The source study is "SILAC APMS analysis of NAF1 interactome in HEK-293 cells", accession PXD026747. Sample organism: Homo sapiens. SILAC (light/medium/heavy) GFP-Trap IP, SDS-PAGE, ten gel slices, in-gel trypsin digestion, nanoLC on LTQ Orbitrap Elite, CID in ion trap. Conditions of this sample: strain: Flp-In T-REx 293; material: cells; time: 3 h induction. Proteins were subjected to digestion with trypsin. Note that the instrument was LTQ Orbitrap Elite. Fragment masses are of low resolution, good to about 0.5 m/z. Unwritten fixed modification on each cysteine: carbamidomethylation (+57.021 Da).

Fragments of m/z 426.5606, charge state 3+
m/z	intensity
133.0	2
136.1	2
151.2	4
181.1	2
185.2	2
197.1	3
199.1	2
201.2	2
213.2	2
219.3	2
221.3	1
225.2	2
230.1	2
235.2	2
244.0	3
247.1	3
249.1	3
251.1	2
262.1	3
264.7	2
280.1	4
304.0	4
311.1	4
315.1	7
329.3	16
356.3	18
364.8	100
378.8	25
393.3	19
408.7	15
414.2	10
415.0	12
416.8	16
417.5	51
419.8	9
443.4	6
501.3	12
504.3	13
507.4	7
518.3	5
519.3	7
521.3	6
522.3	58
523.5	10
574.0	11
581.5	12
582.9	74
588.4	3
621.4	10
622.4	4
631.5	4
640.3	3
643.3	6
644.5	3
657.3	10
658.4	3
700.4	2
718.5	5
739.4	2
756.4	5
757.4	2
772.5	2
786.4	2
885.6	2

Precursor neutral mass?
In daltons, 1276.660, from (m/z − 1.00728) × 3.

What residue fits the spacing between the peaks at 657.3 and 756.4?
That is a gap of 99.1, so it matches valine (V) (residue mass 99.1).

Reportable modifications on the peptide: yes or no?
Yep: a SILAC label on K10.

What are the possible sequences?
LYHNEVEIEK[Label:2H(4)]
Probability correct: 0.99

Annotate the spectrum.
582.9 [y9²⁺], 522.3 [y4], 378.8 [b6²⁺], 393.3 [y3], 329.3 [b5²⁺], 504.3 [y4-H2O], 501.3 [y8²⁺], 574.0 [y9-H2O²⁺], 621.4 [y5], 657.3 [b5], 523.5 [y4+i], 414.2 [b3], 443.4 [b7²⁺], 756.4 [b6], 622.4 [y5+i], 280.1 [y2], 311.1 [y5²⁺], 151.2 [y1], 658.4 [b5+i], 249.1 [a2], 640.3 [b5-NH3], 264.7 [b4²⁺], 739.4 [b6-NH3], 136.1 [imm(Y)], 757.4 [b6+i]

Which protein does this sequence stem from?
Structural maintenance of chromosomes protein 1A (SMC1A, Q14683), residues 228 to 237.

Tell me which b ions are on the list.
b3, b4, b5, b6 and b7.